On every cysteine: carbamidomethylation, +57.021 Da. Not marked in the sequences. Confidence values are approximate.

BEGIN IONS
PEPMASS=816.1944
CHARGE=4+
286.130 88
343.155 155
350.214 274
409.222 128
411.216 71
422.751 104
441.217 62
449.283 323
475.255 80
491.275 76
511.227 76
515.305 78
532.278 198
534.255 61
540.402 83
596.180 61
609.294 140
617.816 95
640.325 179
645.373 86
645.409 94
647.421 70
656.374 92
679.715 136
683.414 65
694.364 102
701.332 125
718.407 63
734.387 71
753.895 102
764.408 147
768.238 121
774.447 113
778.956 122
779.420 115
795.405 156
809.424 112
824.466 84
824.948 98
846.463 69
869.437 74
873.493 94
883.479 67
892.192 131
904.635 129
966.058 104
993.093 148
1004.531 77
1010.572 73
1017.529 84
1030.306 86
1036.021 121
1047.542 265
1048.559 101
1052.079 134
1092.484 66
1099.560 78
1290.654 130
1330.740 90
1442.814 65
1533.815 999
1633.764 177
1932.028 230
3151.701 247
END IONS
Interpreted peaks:
| m/z | ion |
|---|---|
| 645.37 | y5 |
| 1533.82 | y13 |
| 1932.03 | y17 |
| 1004.53 | y28(3+) |
| 350.21 | b3 |
| 449.28 | b4 |
| 645.41 | b6 |
| 774.45 | b7 |
| 1047.54 | b10 |
| 1330.74 | b13 |
Likeliest peptide: LHVVPVESADLGIGDLIPVDVNHLNICKPK (confidence 0.90)
Chemical formula: C146H241N39O43S
Error: -3.3 ppm
Backbone bonds with an ion: 9 of 29
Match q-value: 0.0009
Protein match: Protein SERAC1 (Serac1, Q3U213)
Measured neutral mass: 3260.748 Da

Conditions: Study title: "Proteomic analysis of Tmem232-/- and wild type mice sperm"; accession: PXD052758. Source organism: Mus musculus. Conditions of this sample: material: sperm from caudal epididymis; time: 8 weeks old; multiplexed genotypes: Tmem232 knockout and wild type. The proteins underwent trypsin digestion. Recorded on timsTOF Pro. Multiply charged fragments may be listed at their singly charged m/z, since the data were charge-deconvoluted.